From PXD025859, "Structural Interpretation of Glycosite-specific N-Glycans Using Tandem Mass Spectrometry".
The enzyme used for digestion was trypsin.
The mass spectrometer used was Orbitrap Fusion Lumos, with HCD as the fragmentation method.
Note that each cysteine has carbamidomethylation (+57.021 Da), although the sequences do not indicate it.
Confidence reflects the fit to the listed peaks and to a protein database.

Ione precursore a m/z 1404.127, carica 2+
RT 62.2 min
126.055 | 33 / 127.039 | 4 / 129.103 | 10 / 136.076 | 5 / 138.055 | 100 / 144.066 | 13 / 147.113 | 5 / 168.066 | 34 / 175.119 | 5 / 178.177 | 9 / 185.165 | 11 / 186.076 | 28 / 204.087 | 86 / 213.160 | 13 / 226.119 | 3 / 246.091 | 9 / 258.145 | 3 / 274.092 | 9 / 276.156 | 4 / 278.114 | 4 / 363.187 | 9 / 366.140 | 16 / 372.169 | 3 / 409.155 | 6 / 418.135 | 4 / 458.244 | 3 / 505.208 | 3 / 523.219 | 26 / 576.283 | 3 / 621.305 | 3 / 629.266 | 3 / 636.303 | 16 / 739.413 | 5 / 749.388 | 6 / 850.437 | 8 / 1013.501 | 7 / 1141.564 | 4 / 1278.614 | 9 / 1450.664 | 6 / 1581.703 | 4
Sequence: LVMNYSSSSQEMGDHQYTIICSEK, secure, 99%
Mods: only the fixed ones
Bonds covered: 15 of 23
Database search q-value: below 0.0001
From protein: Syntaxin-binding protein 5-like (Stxbp5l, Q5DQR4)
Organism: Mus musculus
Residues whose order the peaks leave open: L1-V2, M3-N4, S6-E11, G13-D14
Fragment annotation: 147.113 -> y1, 276.156 -> y2, 363.187 -> y3, 523.219 -> y4, 636.303 -> y5, 749.388 -> y6, 850.437 -> y7, 1013.501 -> y8, 1141.564 -> y9, 1278.614 -> y10, 1450.664 -> y12, 1581.703 -> y13, 213.160 -> b2, 458.244 -> b4, 621.305 -> b5, 129.103 -> y1-H2O, 258.145 -> y2-H2O, 505.208 -> y4-H2O, 185.165 -> a2, 409.155 -> int(MNY), 136.076 -> imm Y